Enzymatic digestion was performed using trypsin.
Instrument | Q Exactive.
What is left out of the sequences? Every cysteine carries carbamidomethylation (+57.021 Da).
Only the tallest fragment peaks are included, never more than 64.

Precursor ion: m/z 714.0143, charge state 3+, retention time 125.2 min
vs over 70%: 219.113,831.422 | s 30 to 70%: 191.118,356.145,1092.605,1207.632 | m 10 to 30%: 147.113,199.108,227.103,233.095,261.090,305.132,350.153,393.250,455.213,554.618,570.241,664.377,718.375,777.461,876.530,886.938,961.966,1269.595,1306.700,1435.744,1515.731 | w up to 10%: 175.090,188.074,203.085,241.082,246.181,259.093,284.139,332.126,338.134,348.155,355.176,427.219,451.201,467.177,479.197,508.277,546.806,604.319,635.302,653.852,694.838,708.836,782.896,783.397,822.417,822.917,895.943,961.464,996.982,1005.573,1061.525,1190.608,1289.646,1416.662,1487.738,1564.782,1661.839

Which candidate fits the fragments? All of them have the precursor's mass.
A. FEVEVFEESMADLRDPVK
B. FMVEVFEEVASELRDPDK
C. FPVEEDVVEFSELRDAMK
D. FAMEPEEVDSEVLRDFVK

D, i.e. FAMEPEEVDSEVLRDFVK.

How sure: 99%
Fragment ions:
147.113	y1
175.090	int AM-CO
191.118	a2
199.108	int EP-CO
203.085	int AM
219.113	b2
227.103	int EP
233.095	int ME-CO
241.082	int EE-H2O
246.181	y2
259.093	int EE
261.090	int ME
332.126	int AME
338.134	int EPE-H2O
350.153	b3
356.145	int EPE
393.250	y3
451.201	a4
455.213	int PEEV
479.197	b4
508.277	y4
546.806	y9++
570.241	int PEEVD
604.319	y10++
653.852	y11++
664.377	y5
718.375	y12++
777.461	y6
782.896	y13++
783.397	y13++ 13C
822.417	y14-H2O++
822.917	y14-H2O++ 13C
831.422	y14++
876.530	y7
886.938	y15-H2O++
895.943	y15++
961.464	y16++
961.966	y16++ 13C
996.982	y17++
1005.573	y8
1092.605	y9
1190.608	y10-NH3
1207.632	y10
1306.700	y11
1435.744	y12
1564.782	y13
1661.839	y14